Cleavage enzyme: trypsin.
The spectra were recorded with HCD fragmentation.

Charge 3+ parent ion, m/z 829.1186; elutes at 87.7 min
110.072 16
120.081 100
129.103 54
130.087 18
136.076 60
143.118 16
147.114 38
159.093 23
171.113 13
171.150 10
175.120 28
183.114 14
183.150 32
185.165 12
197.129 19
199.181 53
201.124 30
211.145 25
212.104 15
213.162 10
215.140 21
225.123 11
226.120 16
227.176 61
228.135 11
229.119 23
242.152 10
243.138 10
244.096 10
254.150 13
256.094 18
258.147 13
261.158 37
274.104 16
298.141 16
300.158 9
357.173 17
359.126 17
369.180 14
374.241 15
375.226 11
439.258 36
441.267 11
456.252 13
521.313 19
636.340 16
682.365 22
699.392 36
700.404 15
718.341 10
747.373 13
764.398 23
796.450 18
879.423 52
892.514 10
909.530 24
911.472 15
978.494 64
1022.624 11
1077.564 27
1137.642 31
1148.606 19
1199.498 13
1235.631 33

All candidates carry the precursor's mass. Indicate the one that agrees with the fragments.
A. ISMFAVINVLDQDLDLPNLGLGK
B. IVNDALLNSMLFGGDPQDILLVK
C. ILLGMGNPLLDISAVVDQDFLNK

ILLGMGNPLLDISAVVDQDFLNK, candidate C. Matched b and y ion counts: 3 for A, 2 for B and 17 for C.

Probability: 99%
Explained peaks: 120.081 -> imm(F), 129.103 -> y1-H2O, 130.087 -> y1-NH3, 143.118 -> LG-CO internal, 147.114 -> y1, 171.113 -> LG internal, 183.114 -> IS-H2O internal, 183.150 -> PL-CO internal, 199.181 -> a2, 201.124 -> IS internal, 211.145 -> PL internal, 212.104 -> NP internal, 227.176 -> b2, 228.135 -> LN internal, 229.119 -> LD internal, 244.096 -> DQ internal, 258.147 -> SAV internal, 261.158 -> y2, 374.241 -> y3, 439.258 -> PLLD internal, 521.313 -> y4, 636.340 -> y5, 682.365 -> b7-NH3, 699.392 -> b7, 747.373 -> y6-NH3, 764.398 -> y6, 796.450 -> b8, 879.423 -> y7, 892.514 -> b9-NH3, 909.530 -> b9, 978.494 -> y8, 1022.624 -> b10, 1077.564 -> y9, 1137.642 -> b11, 1148.606 -> y10, 1235.631 -> y11